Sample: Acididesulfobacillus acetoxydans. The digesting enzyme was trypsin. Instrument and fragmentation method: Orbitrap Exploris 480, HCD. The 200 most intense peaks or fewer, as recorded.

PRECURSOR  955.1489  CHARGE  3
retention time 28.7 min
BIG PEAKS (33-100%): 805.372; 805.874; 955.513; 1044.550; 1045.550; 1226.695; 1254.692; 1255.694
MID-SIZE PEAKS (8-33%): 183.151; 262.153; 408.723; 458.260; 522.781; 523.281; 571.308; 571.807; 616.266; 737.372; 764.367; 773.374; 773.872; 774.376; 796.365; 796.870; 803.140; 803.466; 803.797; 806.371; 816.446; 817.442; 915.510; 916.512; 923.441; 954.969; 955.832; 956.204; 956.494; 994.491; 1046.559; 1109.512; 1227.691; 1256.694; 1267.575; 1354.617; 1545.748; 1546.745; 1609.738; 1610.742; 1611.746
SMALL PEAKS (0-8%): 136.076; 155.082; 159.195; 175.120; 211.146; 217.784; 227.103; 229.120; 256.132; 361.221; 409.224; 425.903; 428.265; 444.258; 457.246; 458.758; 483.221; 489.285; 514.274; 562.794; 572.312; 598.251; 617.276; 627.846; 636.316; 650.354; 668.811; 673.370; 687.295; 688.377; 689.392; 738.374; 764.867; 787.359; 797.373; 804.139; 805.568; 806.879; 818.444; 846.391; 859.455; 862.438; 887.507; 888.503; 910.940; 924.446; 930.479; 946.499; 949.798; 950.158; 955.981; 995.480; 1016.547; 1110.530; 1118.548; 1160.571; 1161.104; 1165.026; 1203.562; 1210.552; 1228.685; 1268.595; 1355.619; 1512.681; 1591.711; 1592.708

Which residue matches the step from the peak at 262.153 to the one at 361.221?
With a residue mass of 99.068, valine (V) matches the gap of 99.068.

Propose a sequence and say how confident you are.
SARLPYQVEPIPGTSGTDAWTM[Oxidation]QVSR
Confidence: 99%

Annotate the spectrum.
136.076 immonium Y, 155.082 int PG, 175.120 y1, 183.151 int LP-CO, 211.146 int LP, 227.103 int EP, 229.120 int VE, 256.132 int PGT, 262.153 y2, 361.221 y3, 408.723 b7++, 409.224 b7++ M+1, 428.265 b4, 458.260 b8++, 458.758 b8++ M+1, 489.285 y4, 514.274 b9-NH3++, 522.781 b9++, 523.281 b9++ M+1, 562.794 b10-NH3++, 571.308 b10++, 571.807 b10++ M+1, 572.312 b10++ M+2, 627.846 b11++, 636.316 y5, 668.811 y12-H2O++, 673.370 y6-CH4SO, 688.377 b6, 737.372 y6, 738.374 y6 M+1, 773.374 y15-CH4SO++, 773.872 y15-CH4SO++ M+1, 774.376 y15-CH4SO++ M+2, 796.365 y15-H2O++, 796.870 y15-NH3++, 797.373 y15-NH3++ M+1, 805.372 y15++, 805.874 y15++ M+1, 806.371 y15++ M+2, 806.879 y15++ M+3, 816.446 b7, 915.510 b8, 916.512 b8 M+1, 923.441 y7, 924.446 y7 M+1, 930.479 y8-CH4SO, 994.491 y8, 1044.550 b9, 1045.550 b9 M+1, 1046.559 b9 M+2, 1109.512 y9, 1210.552 y10, 1226.695 a11, 1227.691 a11 M+1, 1228.685 a11 M+2, 1254.692 b11, 1255.694 b11 M+1, 1256.694 b11 M+2, 1267.575 y11, 1354.617 y12, 1355.619 y12 M+1, 1512.681 y14, 1545.748 y15-CH4SO, 1546.745 y15-CH4SO M+1, 1591.711 y15-H2O, 1592.708 y15-H2O M+1, 1609.738 y15, 1610.742 y15 M+1, 1611.746 y15 M+2